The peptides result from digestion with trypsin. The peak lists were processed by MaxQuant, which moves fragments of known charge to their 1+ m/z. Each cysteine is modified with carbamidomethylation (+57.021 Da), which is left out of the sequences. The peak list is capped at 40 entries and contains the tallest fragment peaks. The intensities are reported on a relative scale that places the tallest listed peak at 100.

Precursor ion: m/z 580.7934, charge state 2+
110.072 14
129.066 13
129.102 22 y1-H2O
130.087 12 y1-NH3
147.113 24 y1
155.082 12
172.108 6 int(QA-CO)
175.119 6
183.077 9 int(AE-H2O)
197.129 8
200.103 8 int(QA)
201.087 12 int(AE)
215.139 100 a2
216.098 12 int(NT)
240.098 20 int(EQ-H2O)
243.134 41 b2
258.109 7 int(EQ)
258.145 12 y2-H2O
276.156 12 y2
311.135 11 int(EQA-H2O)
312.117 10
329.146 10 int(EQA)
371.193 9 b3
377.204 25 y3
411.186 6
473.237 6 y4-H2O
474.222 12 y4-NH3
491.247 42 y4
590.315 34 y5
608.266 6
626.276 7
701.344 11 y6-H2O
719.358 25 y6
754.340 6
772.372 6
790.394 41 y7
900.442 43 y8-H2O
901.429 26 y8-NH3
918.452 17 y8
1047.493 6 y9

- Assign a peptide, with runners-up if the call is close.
  1. LEQAEVNTEK [high, 99%]

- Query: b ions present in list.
  b2 and b3.

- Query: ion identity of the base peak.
  Peak at m/z 215.139, assigned a2: the first 2 residues (LE), charge 1+, minus CO.